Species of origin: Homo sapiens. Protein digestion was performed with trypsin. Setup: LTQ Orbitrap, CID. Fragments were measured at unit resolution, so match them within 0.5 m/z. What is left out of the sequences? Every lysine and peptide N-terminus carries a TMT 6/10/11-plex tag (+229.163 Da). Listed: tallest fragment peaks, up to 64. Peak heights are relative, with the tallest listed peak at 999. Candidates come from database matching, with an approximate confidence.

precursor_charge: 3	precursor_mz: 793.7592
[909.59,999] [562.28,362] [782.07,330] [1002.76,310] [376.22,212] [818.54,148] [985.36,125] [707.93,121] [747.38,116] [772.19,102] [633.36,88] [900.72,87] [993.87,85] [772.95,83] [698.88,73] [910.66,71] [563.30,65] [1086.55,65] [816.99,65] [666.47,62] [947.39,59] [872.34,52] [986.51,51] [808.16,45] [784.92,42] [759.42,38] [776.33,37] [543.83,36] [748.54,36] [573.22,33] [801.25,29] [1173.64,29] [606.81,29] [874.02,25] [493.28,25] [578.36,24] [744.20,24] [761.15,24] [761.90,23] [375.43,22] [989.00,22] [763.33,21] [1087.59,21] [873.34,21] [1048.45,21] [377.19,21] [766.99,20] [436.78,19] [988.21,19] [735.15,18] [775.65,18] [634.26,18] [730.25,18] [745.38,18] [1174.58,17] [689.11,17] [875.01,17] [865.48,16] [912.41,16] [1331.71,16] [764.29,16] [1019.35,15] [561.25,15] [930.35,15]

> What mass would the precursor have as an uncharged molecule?
M = (m/z − 1.00728) × 3 = 2378.256 Da.

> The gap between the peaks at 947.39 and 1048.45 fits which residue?
The residue mass of threonine (T) is 101.05, which matches the gap of 101.06.

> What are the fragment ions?
y1 = 376.22 | y1 M+1 = 377.19 | y2 = 562.28 | y2 M+1 = 563.30 | b3 = 573.22 | b8-18^2 = 578.36 | b9-18^2 = 606.81 | y3 = 633.36 | y3 M+1 = 634.26 | b10^2 = 666.47 | b11-18^2 = 707.93 | y4 = 747.38 | y4 M+1 = 748.54 | b4 = 759.42 | b12-18^2 = 772.19 | b13^2 = 816.99 | y5 = 818.54 | b5 = 872.34 | b5 M+1 = 873.34 | b14^2 = 874.02 | b15-18^2 = 900.72 | b15^2 = 909.59 | y6 = 947.39 | b6 = 985.36 | b6 M+1 = 986.51 | b16-18^2 or b16-17^2 = 993.87 | b16^2 = 1002.76 | y7 = 1048.45 | b7 = 1086.55 | b7 M+1 = 1087.59 | b8 = 1173.64 | b8 M+1 = 1174.58 | b10 = 1331.71

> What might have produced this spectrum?
#1 NTQWLLTSGTTEANAWK | high, 99%

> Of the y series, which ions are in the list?
y1, y2, y3, y4, y5, y6 and y7.

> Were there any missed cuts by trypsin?
No.

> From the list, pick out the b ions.
b3, b4, b5, b6, b7, b8, b10, b13, b14, b15 and b16.